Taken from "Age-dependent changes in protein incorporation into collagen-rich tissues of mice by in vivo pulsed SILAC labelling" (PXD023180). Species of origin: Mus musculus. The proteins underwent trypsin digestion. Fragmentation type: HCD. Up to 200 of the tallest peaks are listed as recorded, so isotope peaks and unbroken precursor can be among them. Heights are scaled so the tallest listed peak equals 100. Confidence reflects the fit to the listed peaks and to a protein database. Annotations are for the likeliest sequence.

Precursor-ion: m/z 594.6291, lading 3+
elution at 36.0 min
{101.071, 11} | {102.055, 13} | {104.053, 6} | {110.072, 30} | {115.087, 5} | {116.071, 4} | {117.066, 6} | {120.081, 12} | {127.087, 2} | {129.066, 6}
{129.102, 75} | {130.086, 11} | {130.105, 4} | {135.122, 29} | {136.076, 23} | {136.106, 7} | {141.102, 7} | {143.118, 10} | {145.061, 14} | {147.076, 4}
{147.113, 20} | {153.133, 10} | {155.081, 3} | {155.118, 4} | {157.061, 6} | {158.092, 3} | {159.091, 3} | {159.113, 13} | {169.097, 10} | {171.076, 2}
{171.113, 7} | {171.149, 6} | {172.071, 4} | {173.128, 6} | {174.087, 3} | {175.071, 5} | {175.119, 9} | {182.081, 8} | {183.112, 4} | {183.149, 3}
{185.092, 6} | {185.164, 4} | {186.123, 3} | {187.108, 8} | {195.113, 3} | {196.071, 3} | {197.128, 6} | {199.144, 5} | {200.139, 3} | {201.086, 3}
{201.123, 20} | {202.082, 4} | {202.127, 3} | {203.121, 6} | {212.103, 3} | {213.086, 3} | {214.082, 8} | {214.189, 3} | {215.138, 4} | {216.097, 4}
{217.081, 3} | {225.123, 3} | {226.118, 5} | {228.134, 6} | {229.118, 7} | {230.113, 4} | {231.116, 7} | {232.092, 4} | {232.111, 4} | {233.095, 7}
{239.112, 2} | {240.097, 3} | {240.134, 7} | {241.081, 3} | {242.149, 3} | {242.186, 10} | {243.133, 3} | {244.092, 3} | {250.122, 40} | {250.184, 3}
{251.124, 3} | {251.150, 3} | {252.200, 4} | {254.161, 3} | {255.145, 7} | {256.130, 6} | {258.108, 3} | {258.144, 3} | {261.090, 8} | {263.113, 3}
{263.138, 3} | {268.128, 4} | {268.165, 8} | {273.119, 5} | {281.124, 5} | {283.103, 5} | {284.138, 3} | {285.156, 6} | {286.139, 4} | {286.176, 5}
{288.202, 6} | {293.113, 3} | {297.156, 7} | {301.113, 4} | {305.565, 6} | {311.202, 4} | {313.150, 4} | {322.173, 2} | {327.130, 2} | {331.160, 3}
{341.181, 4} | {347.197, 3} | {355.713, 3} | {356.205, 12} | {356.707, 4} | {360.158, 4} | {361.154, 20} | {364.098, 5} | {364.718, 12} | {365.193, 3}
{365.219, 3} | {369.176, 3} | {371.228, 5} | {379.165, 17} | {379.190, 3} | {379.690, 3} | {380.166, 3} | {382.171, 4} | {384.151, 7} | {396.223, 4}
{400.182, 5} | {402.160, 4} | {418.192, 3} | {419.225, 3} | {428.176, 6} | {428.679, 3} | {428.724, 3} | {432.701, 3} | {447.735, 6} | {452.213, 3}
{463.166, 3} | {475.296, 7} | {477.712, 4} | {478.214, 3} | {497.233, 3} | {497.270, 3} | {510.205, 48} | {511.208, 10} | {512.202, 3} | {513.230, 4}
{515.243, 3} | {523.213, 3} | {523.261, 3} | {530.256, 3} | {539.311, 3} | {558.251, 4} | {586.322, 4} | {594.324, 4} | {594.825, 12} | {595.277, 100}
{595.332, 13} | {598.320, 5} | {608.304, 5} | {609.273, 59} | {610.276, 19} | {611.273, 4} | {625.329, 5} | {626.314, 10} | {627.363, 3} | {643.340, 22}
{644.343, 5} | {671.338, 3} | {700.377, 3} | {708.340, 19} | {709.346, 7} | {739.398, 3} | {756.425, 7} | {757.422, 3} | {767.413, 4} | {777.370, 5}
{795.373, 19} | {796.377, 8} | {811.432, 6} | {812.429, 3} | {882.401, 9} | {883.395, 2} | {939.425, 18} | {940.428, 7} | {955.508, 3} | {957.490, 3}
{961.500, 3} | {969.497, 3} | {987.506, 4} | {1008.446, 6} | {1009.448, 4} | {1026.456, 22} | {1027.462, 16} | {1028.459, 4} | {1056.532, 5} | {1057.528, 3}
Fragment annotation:
  102.055 immonium E
  104.053 immonium M
  129.102 y1-H2O
  130.086 y1-NH3
  130.105 y1-H2O 13C
  147.113 y1
  214.082 int. SGS-H2O
  214.189 a2
  232.092 int. SGS
  232.111 y2-H2O
  233.095 y2-NH3
  240.134 int. GLS-H2O
  242.186 b2
  250.122 y2
  251.124 y2 13C
  258.144 int. GLS
  268.165 int. SVV-H2O
  273.119 int. TNG
  285.156 int. NGL
  286.176 int. SVV
  322.173 b6++
  331.160 int. GSSV
  360.158 int. VME
  361.154 y3-H2O
  364.098 int. MEC
  371.228 b3
  379.165 y3
  380.166 y3 13C
  402.160 int. ETNG
  432.701 y8-H2O++
  463.166 int. VMEC
  510.205 y4
  511.208 y4 13C
  586.322 b5
  609.273 y5
  610.276 y5 13C
  625.329 b6-H2O
  626.314 b6-NH3
  643.340 b6
  644.343 b6 13C
  708.340 y6
  709.346 y6 13C
  739.398 b7-NH3
  756.425 b7
  757.422 b7 13C
  777.370 y7-H2O
  795.373 y7
  796.377 y7 13C
  882.401 y8
  939.425 y9
  940.428 y9 13C
  969.497 b10-H2O
  987.506 b10
  1008.446 y10-H2O
  1009.448 y10-H2O 13C
  1026.456 y10
  1027.462 y10 13C
  1028.459 y10 13C2
  1056.532 b11-H2O
  1057.528 b11-H2O 13C
ID: LKETNGLSGSSVVMECK (99%)
Mods: none
Formula: C73H128N20O27S2
Precursor mass error: -2.5 ppm
Bond coverage: 14 of 16
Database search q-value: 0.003
From protein: Titin (Ttn, A2ASS6)
Location: 8576-8592